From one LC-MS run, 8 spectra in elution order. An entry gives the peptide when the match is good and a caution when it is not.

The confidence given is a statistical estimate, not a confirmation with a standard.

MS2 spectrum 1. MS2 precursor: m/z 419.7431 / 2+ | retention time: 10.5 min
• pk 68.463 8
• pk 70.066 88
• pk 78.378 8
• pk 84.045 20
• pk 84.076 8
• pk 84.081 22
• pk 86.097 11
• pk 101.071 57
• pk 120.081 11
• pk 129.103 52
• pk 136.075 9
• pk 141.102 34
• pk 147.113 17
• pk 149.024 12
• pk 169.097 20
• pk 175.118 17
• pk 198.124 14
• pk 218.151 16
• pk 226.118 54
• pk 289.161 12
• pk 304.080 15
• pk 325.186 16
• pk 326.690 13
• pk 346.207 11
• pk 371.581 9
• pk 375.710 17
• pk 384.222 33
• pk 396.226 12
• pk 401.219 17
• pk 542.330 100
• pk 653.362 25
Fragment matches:
70.066,imm. P
84.045,imm. Q-NH3
84.081,imm. K-NH3
101.071,imm. Q
129.103,y1-H2O
141.102,a2
147.113,y1
169.097,b2
198.124,internal PQ-CO
218.151,y2
226.118,internal PQ
325.186,internal QPV
346.207,y3
375.710,y7-NH3 2+
384.222,y7 2+
396.226,internal PVQA
542.330,y5
653.362,y6-NH3
Possible identities: {"APQPVQAK": "highly likely"}
Bonds covered: 6 of 7
Order taken from the database: P4-V5

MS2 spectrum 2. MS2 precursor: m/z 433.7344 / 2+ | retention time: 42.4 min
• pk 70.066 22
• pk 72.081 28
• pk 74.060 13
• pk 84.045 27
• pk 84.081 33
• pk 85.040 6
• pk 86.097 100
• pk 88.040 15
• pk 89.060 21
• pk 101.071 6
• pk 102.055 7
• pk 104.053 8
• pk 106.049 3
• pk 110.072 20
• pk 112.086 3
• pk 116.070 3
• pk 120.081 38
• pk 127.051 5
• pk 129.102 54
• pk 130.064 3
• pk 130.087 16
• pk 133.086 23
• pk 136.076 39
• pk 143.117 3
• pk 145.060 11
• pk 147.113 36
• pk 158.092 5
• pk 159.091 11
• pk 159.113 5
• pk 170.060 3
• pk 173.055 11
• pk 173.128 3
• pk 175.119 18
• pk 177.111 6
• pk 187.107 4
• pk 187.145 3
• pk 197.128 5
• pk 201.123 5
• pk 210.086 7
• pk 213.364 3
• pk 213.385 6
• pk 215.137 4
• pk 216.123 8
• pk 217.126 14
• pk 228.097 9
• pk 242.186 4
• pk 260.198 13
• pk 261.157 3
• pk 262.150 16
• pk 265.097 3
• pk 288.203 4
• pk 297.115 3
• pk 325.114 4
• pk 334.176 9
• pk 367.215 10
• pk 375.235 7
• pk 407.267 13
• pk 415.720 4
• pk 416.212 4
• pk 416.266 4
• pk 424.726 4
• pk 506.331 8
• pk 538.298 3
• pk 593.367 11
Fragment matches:
72.081,imm. V
74.060,imm. T
84.081,imm. K-NH3
86.097,imm. L/I
88.040,a1
120.081,imm. F
129.102,y1-H2O
130.087,y1-NH3
145.060,a2
147.113,y1
173.055,b2
242.186,y2-H2O
260.198,y2
334.176,internal SVF
367.215,y7-H2O 2+
407.267,y3
424.726,precursor-H2O 2+
506.331,y4
593.367,y5
Possible identities: {"DGTSVFLK": "highly likely"}
Bonds covered: 6 of 7
Order taken from the database: D1-G2

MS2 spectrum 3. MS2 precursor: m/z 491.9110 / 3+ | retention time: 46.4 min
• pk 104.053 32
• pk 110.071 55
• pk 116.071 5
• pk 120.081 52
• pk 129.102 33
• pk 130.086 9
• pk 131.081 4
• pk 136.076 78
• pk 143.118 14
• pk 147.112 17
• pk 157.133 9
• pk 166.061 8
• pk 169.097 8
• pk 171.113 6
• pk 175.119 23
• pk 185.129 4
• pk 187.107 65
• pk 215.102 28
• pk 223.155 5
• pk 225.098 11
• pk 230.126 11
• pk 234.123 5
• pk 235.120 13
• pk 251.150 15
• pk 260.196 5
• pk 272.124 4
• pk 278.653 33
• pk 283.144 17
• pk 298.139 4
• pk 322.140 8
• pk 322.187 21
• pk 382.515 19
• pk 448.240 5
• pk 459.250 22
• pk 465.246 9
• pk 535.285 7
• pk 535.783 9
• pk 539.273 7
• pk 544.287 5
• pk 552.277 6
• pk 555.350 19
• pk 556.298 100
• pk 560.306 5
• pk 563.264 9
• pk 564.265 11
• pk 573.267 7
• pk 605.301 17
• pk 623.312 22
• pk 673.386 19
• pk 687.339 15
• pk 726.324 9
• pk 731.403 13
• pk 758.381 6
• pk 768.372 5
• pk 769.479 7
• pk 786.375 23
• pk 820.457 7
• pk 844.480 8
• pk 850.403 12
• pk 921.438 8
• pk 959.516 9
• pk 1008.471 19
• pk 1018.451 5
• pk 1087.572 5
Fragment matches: -
Possible identities: no peptide assigned

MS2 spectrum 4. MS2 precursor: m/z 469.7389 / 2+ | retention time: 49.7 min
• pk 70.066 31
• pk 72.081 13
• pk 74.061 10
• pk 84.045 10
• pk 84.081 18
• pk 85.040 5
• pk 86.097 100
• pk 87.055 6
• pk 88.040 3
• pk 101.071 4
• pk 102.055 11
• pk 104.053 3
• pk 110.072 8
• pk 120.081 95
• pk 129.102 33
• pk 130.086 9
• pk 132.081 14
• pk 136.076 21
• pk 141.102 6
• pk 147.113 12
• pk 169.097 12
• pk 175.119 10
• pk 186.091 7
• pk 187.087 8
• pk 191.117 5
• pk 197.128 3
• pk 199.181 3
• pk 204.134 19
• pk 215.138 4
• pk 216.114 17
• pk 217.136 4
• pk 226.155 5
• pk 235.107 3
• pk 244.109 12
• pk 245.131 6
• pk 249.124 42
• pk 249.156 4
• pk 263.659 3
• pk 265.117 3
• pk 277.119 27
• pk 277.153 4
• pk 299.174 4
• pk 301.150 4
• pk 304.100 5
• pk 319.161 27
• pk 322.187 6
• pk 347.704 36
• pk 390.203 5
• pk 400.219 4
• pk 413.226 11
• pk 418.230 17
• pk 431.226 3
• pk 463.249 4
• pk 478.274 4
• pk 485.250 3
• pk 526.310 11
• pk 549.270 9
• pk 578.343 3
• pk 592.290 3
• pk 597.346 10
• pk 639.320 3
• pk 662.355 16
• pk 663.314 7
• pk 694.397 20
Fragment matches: -
Possible identities: not identified

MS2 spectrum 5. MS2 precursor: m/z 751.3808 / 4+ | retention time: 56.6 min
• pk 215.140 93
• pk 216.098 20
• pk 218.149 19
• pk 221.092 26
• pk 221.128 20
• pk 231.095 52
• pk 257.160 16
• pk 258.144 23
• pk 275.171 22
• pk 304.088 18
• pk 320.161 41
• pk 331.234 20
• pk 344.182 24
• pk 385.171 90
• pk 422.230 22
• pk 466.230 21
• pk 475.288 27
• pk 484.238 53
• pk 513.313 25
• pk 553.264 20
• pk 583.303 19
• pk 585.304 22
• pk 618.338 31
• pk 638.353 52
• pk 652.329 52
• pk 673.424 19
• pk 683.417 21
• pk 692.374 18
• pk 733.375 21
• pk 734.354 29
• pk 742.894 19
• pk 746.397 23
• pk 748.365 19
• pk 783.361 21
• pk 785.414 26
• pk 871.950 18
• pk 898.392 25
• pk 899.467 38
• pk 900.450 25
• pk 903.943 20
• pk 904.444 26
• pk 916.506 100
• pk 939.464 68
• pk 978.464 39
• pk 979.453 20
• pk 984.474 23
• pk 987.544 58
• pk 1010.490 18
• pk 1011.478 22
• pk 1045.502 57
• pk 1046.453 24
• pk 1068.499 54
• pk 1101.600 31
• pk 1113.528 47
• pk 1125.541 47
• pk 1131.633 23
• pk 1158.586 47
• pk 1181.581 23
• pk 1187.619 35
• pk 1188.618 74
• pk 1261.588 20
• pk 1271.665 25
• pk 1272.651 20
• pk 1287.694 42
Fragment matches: -
Possible identities: no confident match

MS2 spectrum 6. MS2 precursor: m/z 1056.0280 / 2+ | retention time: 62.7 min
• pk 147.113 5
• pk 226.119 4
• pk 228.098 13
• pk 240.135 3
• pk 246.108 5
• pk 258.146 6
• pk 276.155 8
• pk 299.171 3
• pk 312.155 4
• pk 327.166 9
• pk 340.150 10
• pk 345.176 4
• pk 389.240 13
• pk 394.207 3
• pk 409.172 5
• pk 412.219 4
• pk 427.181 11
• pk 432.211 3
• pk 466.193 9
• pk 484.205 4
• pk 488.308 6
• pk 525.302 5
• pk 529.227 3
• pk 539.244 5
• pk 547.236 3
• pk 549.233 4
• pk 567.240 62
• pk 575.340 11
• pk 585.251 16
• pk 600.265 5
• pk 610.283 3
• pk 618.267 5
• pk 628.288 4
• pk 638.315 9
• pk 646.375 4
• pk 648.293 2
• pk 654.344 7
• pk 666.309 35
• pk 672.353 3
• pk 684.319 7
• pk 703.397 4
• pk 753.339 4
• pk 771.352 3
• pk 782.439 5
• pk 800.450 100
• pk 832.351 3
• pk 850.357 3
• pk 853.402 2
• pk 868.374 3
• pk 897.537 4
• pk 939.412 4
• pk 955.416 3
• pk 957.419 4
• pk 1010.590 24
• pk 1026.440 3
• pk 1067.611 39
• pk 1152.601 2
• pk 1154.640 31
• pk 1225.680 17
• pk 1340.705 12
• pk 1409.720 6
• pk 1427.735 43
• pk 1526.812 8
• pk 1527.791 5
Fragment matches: -
Possible identities: no reliable match

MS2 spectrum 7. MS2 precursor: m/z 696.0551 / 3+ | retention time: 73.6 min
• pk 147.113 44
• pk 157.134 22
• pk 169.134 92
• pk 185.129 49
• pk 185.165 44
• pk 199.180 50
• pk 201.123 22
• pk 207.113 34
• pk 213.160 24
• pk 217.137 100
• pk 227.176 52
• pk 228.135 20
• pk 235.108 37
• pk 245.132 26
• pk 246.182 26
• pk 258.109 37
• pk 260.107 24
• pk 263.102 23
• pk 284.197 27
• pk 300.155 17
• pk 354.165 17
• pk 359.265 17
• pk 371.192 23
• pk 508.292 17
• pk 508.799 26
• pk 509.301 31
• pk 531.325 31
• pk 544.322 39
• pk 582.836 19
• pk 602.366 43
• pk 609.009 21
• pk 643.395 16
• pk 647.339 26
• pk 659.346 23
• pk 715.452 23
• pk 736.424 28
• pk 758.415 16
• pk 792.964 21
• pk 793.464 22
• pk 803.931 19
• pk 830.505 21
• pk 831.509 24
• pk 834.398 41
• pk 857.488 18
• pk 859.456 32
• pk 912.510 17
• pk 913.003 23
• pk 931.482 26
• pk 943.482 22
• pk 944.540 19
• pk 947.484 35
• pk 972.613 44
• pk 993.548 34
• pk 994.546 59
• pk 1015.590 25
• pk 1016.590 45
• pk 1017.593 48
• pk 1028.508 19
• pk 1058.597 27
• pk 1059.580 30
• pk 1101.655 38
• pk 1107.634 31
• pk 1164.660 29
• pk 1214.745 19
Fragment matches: -
Possible identities: no confident match

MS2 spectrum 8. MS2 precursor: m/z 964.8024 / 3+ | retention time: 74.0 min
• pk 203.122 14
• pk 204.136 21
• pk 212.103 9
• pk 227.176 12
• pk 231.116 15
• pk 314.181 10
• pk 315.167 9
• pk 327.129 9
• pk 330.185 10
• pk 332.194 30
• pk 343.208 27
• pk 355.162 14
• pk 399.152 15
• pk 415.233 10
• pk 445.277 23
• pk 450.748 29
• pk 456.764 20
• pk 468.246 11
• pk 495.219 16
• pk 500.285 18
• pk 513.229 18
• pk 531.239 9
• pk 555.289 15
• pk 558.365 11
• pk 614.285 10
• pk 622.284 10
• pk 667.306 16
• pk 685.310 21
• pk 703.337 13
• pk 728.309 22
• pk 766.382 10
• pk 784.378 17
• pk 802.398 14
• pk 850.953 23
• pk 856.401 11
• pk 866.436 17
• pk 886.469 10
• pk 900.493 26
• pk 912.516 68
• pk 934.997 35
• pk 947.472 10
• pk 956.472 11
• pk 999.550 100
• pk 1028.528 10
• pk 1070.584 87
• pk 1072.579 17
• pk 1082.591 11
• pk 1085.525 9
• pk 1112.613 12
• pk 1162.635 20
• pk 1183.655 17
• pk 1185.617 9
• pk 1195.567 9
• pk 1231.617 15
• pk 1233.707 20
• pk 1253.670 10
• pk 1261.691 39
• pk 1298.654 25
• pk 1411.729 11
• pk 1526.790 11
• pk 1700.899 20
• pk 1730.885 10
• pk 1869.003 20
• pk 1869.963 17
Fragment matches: -
Possible identities: no reliable match

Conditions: The sample originates from Maribacter sp. MAR_2009_72. The proteins were cleaved with trypsin. The instrument was Q Exactive HF, and the fragmentation method was HCD.